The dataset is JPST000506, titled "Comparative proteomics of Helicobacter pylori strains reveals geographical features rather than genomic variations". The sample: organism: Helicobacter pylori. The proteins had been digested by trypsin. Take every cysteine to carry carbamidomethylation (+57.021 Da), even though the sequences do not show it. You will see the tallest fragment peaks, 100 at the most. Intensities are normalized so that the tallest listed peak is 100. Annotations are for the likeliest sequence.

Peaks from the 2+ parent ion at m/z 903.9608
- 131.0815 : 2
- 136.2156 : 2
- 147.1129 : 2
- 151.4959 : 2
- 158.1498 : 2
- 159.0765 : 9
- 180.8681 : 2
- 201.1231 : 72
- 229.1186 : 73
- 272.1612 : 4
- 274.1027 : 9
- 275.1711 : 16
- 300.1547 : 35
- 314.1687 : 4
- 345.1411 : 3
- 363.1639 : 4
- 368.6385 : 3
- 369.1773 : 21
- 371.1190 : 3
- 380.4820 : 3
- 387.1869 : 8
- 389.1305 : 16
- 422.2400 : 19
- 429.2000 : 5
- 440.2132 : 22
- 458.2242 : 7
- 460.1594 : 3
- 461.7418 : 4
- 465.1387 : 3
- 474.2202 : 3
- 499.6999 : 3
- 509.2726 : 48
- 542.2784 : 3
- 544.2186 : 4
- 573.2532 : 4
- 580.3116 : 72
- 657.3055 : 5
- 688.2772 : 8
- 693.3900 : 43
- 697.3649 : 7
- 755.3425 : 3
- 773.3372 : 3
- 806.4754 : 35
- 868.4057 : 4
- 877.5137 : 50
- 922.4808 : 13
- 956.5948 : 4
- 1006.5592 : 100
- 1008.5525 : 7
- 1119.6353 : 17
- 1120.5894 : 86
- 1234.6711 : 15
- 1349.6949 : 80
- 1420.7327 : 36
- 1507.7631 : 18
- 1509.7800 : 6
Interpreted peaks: y1 147.1129, y3 275.1711, y4 422.2400, y5 509.2726, y6 580.3116, y7 693.3900, y8 806.4754, y9 877.5137, y10 1006.5592, y11 1119.6353, y12 1234.6711, y13 1349.6949, y14 1420.7327, y15 1507.7631, b2 229.1186, b3 300.1547, b4 387.1869, b5 458.2242, b6 573.2532, b7 688.2772, b4-H2O 369.1773, b5-H2O 440.2132, a2 201.1231, a3 272.1612, int(AS-CO) 131.0815, int(AS) 159.0765, int(SAD) 274.1027, int(IEA) 314.1687, int(ASAD) 345.1411, int(ASFG) 363.1639, int(SADD) 389.1305, int(DIEA) 429.2000
Possible peptides:
* DLASADDIEALIASFGAK | very high
PTMs: none
Chemical formula: C79H127N19O29
Calculated mass: 1805.9047 Da
Mass error: +1.3 ppm
Explained intensity: 83%
Backbone bonds with an ion: 15 of 17
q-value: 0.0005
Protein match: Protein phosphatase CheZ (cheZ, O24976)
Position in protein: 236-253
Taxon: Helicobacter pylori
Stretches of unproven order: D1-L2, G16-A17